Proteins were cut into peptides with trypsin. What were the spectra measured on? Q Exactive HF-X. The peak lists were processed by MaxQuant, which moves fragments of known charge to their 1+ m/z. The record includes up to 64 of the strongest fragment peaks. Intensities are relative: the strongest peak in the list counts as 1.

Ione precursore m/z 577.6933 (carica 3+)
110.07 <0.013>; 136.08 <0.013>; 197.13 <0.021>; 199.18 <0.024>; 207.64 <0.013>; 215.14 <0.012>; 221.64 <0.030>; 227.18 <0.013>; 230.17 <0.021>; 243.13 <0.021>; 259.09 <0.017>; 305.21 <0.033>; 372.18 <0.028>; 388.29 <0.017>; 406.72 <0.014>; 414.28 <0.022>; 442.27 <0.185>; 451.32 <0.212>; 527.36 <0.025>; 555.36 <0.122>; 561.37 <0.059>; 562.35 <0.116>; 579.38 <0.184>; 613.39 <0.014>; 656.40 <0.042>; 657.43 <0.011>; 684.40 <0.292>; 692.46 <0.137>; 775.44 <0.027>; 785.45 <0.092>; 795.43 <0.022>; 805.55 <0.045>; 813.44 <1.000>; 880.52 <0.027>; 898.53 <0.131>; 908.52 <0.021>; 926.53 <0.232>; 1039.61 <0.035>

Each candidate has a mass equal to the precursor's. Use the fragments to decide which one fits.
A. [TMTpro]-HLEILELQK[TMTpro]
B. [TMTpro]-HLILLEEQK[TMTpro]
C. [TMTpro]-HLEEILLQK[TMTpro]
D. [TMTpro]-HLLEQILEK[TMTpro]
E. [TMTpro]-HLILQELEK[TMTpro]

(C)

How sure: near certain, 99%
Ions assigned: 451.32 [y1], 579.38 [y2], 692.46 [y3], 805.55 [y4], 442.27 [b1], 221.64 [b1++], 555.36 [b2], 684.40 [b3], 813.44 [b4], 926.53 [b5], 1039.61 [b6], 561.37 [y2-H2O], 562.35 [y2-NH3], 795.43 [b4-H2O], 908.52 [b5-H2O], 414.28 [a1], 527.36 [a2], 656.40 [a3], 785.45 [a4], 898.53 [a5], 199.18 [internal IL-CO], 215.14 [internal LE-CO], 227.18 [internal IL], 243.13 [internal LE], 259.09 [internal EE], 372.18 [internal LEE], 110.07 [immonium H], 305.21 [tag ion]